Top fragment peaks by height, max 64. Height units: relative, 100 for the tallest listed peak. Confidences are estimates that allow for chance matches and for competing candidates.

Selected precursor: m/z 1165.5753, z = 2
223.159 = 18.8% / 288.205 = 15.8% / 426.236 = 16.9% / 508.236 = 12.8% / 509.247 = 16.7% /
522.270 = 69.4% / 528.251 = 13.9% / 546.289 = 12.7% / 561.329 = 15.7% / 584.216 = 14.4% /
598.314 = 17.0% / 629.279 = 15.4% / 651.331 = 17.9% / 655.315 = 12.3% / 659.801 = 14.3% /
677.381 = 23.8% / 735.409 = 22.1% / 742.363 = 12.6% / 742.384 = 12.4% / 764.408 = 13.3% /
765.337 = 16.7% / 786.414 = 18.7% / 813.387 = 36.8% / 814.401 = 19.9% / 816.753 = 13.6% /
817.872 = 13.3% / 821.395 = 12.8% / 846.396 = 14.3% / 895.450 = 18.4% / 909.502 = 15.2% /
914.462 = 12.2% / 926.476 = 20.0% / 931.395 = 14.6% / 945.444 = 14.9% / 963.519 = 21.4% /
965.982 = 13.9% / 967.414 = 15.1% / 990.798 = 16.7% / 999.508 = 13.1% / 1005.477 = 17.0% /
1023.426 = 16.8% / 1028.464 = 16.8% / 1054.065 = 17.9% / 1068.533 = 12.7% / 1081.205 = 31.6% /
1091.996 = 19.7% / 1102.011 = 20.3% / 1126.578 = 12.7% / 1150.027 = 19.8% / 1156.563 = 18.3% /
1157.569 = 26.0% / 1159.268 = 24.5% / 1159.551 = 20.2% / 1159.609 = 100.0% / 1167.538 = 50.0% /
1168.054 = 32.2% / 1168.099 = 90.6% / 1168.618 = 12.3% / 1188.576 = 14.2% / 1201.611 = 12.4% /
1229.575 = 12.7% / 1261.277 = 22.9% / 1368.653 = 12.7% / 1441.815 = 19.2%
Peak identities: 522.270 y4 | 813.387 y6 | 926.476 y7 | 735.409 b6 | 963.519 b8 | 1126.578 b9 | 223.159 a2 | 1156.563 precursor-H2O^2
Interpretation: HILELEEVYDYLYQPSYR - probable, 90%
PTMs: none
Calculated monoisotopic mass: 2329.1267 Da
Mass error: +4.0 ppm
Matched intensity: 16%
Backbone bonds with an ion: 6 of 17
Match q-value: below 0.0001
Protein: E3 ubiquitin-protein ligase RNF213 (RNF213, Q63HN8)
Position in protein: 1267-1284
Neutral mass: 2329.136 Da
Order not fixed by the main ion series: H1-E6, E7-V8, D10-Y11, Y13-Q14, P15-R18

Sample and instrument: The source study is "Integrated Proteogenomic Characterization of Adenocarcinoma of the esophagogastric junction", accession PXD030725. Sample species: Homo sapiens. Recorded for this sample: material: esophagogastric junction tissue. The peptides come from proteins digested with trypsin. MS instrument: autoflex.